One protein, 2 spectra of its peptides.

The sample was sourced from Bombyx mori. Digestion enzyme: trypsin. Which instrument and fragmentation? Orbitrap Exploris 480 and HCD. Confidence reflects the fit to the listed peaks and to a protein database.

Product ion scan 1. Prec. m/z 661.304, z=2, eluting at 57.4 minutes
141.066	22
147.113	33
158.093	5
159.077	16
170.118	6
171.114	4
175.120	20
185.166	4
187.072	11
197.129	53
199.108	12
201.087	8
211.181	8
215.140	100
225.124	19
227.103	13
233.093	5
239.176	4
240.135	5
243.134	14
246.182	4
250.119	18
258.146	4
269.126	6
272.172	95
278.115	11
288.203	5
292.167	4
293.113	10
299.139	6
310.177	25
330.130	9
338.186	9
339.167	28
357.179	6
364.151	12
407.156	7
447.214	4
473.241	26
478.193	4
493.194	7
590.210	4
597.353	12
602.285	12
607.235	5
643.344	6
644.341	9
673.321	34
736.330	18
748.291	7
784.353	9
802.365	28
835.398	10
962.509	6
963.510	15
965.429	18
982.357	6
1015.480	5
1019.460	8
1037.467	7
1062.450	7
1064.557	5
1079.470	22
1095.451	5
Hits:
  EINYEAEYYK	99%
Fragment ions: 147.113 y1 | 201.087 int. EA | 215.140 a2 | 225.124 b2-H2O | 243.134 b2 | 250.119 int. NY-CO | 278.115 int. NY | 292.167 y2-H2O | 293.113 int. YE | 310.177 y2 | 330.130 int. EAE | 339.167 b3-H2O | 357.179 b3 | 364.151 int. YEA | 407.156 int. NYE | 473.241 y3 | 478.193 int. NYEA | 493.194 int. YEAE | 602.285 y4 | 673.321 y5 | 784.353 y6-H2O | 802.365 y6 | 965.429 y7 | 1062.450 y8-NH3 | 1079.470 y8

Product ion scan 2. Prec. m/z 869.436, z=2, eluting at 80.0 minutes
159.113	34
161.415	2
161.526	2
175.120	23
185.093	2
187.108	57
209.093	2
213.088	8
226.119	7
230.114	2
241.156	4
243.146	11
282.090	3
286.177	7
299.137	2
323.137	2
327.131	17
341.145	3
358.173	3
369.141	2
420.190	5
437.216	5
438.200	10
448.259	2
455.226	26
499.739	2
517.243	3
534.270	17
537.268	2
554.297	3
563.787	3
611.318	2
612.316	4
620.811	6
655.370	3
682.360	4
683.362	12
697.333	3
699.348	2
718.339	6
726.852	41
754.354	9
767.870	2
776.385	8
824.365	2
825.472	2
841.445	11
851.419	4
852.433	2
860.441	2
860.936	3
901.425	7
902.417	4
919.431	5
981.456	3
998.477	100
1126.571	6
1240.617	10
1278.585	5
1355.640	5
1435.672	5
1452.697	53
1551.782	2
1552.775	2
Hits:
  SVVPDNKPFGYPFDR	99%
Fragment ions: 159.113 a2 | 175.120 y1 | 185.093 int. PD-CO | 187.108 b2 | 213.088 int. PD | 243.146 int. NK | 286.177 b3 | 327.131 int. PDN | 358.173 int. DNK | 420.190 y3-NH3 | 437.216 y3 | 455.226 int. PDNK | 499.739 y8^2 | 517.243 y4-NH3 | 534.270 y4 | 563.787 y9^2 | 620.811 y10^2 | 697.333 y5 | 699.348 int. PDNKPF | 718.339 y12-NH3^2 | 726.852 y12^2 | 754.354 y6 | 767.870 y13-NH3^2 | 776.385 y13^2 | 901.425 y7 | 981.456 y8-NH3 | 998.477 y8 | 1126.571 y9 | 1240.617 y10 | 1355.640 y11 | 1435.672 y12-NH3 | 1452.697 y12

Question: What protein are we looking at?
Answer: Arylphorin (100862800, G9I6Y1).

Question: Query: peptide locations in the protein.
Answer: EINYEAEYYK (47-56), SVVPDNKPFGYPFDR (640-654).

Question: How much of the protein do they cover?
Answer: Of 696 residues, they cover 25 (4%).